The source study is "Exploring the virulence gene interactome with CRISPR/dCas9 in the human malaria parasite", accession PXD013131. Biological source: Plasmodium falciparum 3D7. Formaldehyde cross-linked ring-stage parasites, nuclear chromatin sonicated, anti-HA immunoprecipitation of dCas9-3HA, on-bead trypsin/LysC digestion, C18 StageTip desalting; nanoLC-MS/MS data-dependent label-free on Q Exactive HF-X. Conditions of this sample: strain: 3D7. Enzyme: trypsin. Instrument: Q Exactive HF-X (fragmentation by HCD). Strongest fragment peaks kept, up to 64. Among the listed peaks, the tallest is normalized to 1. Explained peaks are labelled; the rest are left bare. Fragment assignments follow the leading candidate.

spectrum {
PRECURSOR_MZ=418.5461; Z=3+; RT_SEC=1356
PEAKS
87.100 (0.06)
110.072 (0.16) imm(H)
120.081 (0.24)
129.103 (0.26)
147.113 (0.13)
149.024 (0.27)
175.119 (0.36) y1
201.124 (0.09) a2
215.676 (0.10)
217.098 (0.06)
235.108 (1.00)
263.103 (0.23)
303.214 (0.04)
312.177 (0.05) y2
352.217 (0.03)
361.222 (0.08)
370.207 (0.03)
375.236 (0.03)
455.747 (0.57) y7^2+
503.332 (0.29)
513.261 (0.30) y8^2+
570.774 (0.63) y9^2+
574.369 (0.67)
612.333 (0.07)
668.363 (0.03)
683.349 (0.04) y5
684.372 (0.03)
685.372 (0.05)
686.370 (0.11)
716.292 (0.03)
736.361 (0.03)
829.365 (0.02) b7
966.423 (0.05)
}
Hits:
- IDDAREELHR [0.99]
Mods: none
Elemental formula: C51H84N18O19
Monoisotopic mass: 1252.6160 Da
Precursor error: +0.4 ppm
Backbone bonds with an ion: 7 of 9
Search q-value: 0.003
Source protein: ADP-ribosylation factor 1 (ARF1, Q7KQL3)
Position in protein: 100-109
Species: Plasmodium falciparum
Stretches of unproven order: A4-R5